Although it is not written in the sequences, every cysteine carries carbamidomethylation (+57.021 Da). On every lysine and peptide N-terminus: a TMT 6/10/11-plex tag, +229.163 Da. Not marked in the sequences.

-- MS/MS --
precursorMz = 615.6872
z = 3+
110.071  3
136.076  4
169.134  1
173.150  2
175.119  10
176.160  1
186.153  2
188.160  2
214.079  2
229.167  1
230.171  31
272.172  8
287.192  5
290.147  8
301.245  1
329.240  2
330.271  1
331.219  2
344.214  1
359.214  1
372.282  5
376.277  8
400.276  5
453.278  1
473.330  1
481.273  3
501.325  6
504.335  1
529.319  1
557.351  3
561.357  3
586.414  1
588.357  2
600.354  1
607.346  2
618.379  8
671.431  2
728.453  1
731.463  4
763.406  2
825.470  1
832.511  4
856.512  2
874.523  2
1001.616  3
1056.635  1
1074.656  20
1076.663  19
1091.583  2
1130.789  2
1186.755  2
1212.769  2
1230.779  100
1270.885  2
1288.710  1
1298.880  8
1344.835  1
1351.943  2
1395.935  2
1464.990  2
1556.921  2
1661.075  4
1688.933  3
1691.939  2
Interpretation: VIDTIKTNPDDR
Reliability: good
Alternative assignments: none in contention
Molecular formula: C74[13C]8H139N19[15N]2O26; Calculated monoisotopic mass: 1844.0409 Da; Precursor error: -0.6 ppm; Bond coverage: 4 of 11; Source protein: Thymidylate synthase (TYMS, P04818); Residues: 164-175; Protein's organism: Homo sapiens; Order not shown by the fragments: I2-D3, T4-D10
Fragment assignments:
- 175.119: y(1)
- 290.147: y(2)
- 1288.710: y(9)
- 329.240: b(1)
- 557.351: b(3)
- 1212.769: b(7)-NH3
- 301.245: a(1)
- 230.171: cleaved tag

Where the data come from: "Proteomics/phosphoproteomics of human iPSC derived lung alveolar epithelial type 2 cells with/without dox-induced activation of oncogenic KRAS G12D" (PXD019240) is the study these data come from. The sample was taken from Homo sapiens. Experimental condition: strain: iPSC line with NKX2-1 GFP and SFTPC tdTomato reporters; material: iPSC-derived alveolar epithelial type 2 cells; genotype: doxycycline-inducible KRAS G12D in AAVS1; extract: whole proteome; tmt mix: doxycycline vs vehicle. Cleavage enzyme: trypsin. The mass spectrometer was Q Exactive HF-X. Processing: isotope clusters collapsed and converted to charge 1; other peaks left as measured.